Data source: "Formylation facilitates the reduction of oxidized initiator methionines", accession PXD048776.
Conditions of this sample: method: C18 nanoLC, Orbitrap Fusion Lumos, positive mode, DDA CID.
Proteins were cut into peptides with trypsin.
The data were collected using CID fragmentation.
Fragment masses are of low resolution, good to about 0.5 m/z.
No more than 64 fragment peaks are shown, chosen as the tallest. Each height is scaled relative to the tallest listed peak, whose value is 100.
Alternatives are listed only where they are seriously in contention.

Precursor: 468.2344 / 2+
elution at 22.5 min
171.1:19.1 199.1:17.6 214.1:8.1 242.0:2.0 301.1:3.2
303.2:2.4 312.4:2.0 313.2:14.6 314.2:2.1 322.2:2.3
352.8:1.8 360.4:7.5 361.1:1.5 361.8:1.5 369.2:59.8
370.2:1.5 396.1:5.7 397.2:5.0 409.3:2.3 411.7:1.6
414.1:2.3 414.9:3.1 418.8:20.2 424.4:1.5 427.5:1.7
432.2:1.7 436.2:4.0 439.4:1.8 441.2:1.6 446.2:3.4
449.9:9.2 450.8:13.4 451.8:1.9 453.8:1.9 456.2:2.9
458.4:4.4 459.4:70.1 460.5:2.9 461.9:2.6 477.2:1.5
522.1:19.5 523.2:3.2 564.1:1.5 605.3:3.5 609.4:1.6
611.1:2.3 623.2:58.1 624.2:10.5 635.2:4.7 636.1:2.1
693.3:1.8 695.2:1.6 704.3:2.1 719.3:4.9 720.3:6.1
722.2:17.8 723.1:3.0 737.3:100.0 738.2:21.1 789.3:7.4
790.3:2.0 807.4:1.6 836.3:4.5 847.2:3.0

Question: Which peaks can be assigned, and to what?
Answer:
y4+ 522.1
y5+ 635.2
y6+ 722.2
y7+ 836.3
y7++ 418.8
b2+ 214.1
b3+ 301.1
b4+ 414.1
y6-H2O+ 704.3
b4-H2O+ 396.1
prec-H2O++ 459.4
y4+ 13C 523.2
y5+ 13C 636.1
y6+ 13C 723.1

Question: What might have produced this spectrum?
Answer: VNSIAEM(+15.99)R [99%]

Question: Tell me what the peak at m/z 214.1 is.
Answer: m/z 214.1 is due to b2+, that is, the first 2 residues (VN), charge 1+.

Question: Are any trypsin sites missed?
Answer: Missed sites: 0.

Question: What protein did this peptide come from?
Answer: Periplasmic pH-dependent serine endoprotease DegQ (degQ, P39099), residues 422 to 429.

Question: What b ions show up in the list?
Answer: b2, b3 and b4.